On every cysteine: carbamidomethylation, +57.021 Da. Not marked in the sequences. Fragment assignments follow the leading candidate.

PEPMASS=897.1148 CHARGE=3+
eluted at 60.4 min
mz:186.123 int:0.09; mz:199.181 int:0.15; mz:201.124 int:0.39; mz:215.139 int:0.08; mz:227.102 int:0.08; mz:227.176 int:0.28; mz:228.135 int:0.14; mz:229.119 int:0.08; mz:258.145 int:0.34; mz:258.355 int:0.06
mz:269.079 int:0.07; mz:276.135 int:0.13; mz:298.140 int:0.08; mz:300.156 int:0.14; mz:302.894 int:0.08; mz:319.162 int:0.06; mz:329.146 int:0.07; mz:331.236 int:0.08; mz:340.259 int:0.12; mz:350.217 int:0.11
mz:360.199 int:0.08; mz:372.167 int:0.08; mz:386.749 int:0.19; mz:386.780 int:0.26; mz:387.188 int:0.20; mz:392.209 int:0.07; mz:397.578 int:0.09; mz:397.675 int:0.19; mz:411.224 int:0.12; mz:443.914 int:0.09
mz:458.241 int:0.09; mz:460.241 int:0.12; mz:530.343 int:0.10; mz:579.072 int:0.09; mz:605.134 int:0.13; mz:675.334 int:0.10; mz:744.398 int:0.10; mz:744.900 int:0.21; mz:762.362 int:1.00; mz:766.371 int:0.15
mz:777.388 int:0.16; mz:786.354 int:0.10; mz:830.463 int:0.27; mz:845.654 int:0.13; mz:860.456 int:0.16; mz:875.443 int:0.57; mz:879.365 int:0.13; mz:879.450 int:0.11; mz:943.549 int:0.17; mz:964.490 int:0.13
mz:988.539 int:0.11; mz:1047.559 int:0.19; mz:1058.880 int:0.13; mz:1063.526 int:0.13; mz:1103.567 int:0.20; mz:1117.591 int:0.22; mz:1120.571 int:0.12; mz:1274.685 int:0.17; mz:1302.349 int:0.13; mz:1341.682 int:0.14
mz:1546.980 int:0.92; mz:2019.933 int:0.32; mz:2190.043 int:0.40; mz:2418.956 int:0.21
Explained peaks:
530.343	y4
830.463	y6
943.549	y7
2190.043	y18
201.124	b2
258.145	b3
387.188	b4
Best hit: SLGEIGINNNDETIEM[+15.9949]INWINRK (fairly confident)
Elemental formula: C114H185N33O40S | Monoisotopic mass: 2688.3177 Da | Error: +1.8 ppm | Bonds covered: 7 of 22 | Protein: HEAT repeat domain-containing protein (FUT82_09015, A0A0B7GSG4) | Neutral mass: 2688.323 Da | Residues the ladder does not order: S1-L2, G6-M16, N18-W19, I20-K23

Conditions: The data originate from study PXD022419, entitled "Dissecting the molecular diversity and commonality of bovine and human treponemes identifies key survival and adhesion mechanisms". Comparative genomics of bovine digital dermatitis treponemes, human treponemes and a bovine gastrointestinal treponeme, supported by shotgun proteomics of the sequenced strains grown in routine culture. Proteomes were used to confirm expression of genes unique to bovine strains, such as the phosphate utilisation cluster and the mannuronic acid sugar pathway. Recorded for this sample: organism: Treponema phagedenis; material: cell pellet. Protein cleavage by trypsin. MS used: Q Exactive.